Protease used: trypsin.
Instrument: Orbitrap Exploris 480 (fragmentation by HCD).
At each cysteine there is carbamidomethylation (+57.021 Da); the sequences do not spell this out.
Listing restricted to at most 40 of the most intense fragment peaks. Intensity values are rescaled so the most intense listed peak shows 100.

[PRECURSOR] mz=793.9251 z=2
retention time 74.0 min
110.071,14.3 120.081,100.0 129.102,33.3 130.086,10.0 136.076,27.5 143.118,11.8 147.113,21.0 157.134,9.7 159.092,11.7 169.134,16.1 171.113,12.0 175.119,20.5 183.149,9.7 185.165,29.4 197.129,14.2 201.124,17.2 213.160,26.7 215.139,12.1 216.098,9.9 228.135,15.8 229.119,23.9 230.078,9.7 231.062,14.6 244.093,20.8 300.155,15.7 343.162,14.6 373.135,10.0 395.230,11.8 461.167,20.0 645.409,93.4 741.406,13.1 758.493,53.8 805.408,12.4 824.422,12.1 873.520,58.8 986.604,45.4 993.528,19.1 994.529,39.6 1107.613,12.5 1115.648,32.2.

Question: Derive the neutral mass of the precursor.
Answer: The value is 1585.836 Da, the product of (m/z − 1.00728) and 2.

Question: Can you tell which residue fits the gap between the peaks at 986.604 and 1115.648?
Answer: With a residue mass of 129.043, glutamate (E) matches the gap of 129.044.

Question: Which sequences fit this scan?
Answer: LDNEELDIPIFLR
Confidence: 99%

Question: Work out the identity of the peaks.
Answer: [(120.08, "imm F"), (645.41, "y5"), (873.52, "y7"), (758.49, "y6"), (986.60, "y8"), (1115.65, "y9"), (229.12, "b2"), (244.09, "int. NE"), (175.12, "y1"), (201.12, "a2"), (343.16, "b3"), (373.14, "int. NEE"), (216.10, "int. NE-CO"), (230.08, "int. DN")]